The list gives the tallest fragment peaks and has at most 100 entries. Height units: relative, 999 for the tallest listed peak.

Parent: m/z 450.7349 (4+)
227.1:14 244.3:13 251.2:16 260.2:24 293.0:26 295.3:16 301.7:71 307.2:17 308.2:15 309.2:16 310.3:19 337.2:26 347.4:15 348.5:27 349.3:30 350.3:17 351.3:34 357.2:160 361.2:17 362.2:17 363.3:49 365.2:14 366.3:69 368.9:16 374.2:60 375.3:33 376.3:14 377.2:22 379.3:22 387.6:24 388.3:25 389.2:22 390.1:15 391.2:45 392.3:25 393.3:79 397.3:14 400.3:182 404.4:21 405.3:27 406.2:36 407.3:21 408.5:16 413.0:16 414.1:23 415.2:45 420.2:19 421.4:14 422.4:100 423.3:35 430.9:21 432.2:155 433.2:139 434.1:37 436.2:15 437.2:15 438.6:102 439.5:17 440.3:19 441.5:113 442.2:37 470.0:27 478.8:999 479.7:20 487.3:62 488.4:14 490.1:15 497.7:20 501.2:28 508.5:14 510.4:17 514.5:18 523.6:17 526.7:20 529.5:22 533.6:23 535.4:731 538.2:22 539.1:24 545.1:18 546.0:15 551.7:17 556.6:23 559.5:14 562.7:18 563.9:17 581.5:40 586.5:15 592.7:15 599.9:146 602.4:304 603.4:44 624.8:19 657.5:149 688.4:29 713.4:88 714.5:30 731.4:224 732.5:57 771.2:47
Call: FKHDADELLEDLNIK (confidence 99%)
Monoisotopic mass: 1798.9101 Da | Explained intensity: 60% | Bonds covered: 7 of 14 | Source protein: Zinc-ribbon domain-containing protein (SAMN02745229_03081, A0A1M6B3I8) | Position in protein: 196-210 | Measured neutral mass: 1798.910 Da | Order not shown by the fragments: F1-E7, I14-K15
Annotated peaks: 260.2 y2 +IK; 374.2 y3 +N; 487.3 y4 +L; 602.4 y5 +D; 731.4 y6 +E; 422.4 b7^2+; 478.8 b8^2+ +L; 535.4 b9^2+ +L; 599.9 b10^2+ +E; 400.3 b10^3+; 657.5 b11^2+ +D; 438.6 b11^3+; 713.4 y6-H2O; 357.2 y3-NH3 or b9^3+; 488.4 y4 13C; 603.4 y5 13C; 732.5 y6 13C

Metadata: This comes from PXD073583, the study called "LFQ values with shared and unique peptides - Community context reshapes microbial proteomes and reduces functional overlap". Cell pellets sonicated, proteins separated by SDS-PAGE with in-gel digestion, or S-Trap plus basic pH reversed-phase fractionation for pairwise pellets; supernatants enriched with StrataClean beads then gel. C18 nanoLC, CID data-dependent MS/MS on LTQ Orbitrap, Velos Pro or Elite. Sample conditions: medium: YCFA medium. Digested with trypsin. Fragmentation = CID. Fragment masses are of low resolution, good to about 0.5 m/z.